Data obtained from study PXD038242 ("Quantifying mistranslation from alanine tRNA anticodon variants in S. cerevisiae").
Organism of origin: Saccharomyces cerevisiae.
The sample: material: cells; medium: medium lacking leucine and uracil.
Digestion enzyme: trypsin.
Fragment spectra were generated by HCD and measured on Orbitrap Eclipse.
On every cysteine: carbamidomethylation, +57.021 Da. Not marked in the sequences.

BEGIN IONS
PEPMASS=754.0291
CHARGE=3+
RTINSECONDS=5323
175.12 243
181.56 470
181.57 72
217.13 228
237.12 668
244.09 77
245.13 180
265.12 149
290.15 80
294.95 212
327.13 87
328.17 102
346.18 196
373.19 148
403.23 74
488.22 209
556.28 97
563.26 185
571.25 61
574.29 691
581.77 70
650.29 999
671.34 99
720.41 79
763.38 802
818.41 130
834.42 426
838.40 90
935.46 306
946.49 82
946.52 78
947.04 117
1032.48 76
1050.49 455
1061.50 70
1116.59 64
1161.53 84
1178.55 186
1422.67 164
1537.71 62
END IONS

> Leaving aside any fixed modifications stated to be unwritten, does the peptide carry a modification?
No, none.

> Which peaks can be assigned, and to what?
y1 at 175.12, y2 at 290.15, y3 at 403.23, y4 at 563.26, y5 at 650.29, y6 at 763.38, y7 at 834.42, y9 at 1050.49, y10 at 1178.55, y12 at 1422.67, y13 at 1537.71, b2 at 265.12, b7 at 838.40, y6-H2O^2+ at 373.19, y9-H2O at 1032.48, y10-NH3 at 1161.53, a2 at 237.12, int. PF-CO at 217.13, int. QD at 244.09, int. PF at 245.13, int. PFT-H2O at 328.17, int. PFT at 346.18, int. DPFQ at 488.22, int. PFTLD at 574.29, int. PFTLDP at 671.34

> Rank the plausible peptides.
1. TYPFTLDPFQDTAISCIDR, 99%

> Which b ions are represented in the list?
b2 and b7.

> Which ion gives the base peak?
The identity of the m/z 650.29 peak is y5: the last 5 residues (SCIDR), charge 1+.

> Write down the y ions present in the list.
y1, y2, y3, y4, y5, y6, y7, y9, y10, y12 and y13.